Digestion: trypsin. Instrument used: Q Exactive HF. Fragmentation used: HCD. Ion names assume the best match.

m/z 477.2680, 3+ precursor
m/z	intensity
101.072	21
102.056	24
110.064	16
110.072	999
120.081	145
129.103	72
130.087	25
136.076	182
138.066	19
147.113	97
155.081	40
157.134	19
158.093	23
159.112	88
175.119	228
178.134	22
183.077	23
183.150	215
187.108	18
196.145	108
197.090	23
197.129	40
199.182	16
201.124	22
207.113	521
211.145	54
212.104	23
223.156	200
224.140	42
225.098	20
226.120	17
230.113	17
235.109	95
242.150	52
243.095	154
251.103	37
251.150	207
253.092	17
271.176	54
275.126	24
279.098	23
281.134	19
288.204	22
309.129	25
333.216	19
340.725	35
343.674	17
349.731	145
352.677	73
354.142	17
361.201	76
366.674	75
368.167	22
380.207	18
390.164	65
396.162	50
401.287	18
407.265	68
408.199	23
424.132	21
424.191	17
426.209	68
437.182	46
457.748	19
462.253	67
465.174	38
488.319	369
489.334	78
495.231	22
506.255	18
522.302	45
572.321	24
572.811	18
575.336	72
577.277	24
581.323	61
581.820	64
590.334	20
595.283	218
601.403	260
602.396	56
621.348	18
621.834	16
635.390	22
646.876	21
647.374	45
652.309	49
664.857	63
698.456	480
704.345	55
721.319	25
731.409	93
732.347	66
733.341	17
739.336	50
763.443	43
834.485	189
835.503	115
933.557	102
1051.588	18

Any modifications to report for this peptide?
No modifications to list.

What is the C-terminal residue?
R = arginine.

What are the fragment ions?
y1+ +R (175.119) | y2+ +I (288.204) | y3+ +I (401.287) | y4+ +S (488.319) | y5+ +L (601.403) | y6+ +P (698.456) | y6++ (349.731) | y9+ +TDH (1051.588) | y10++ +Q (590.334) | y11++ +L (646.876) | b2+ +HL (251.150) | b5+ +QTD (595.283) | b6+ +H (732.347) | b6++ (366.674) | y1-NH3+ (158.093) | y2-NH3+ (271.176) | y6-H2O++ (340.725) | y10-H2O++ (581.323) | y10-NH3++ (581.820) | b3-H2O+ (361.201) | b5-H2O+ (577.277) | b9-H2O++ (506.255) | a2+ (223.156) | a6+ (704.345) | internal-PL-CO (183.150) | internal-LS (201.124) | internal-PL (211.145) | internal-QT-H2O (212.104) | internal-DH-CO (225.098) | internal-QT (230.113) | internal-LQ (242.150) | internal-DH (253.092) | internal-TDH (354.142) | immonium Q (101.072) | immonium H (110.072)

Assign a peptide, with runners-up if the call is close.
HLQTDHPLSIIR [very strong]

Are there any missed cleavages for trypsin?
Missed cleavages: none.

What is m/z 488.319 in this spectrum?
The peak at m/z 488.319 belongs to y4+, i.e. the last 4 residues (SIIR), charge 1+.

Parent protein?
Probable phenylalanine--tRNA ligase, mitochondrial (PheRS-m, O16129), residues 64 to 75.

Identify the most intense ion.
The annotation at m/z 110.072 is immonium H, which stands for the immonium ion of histidine.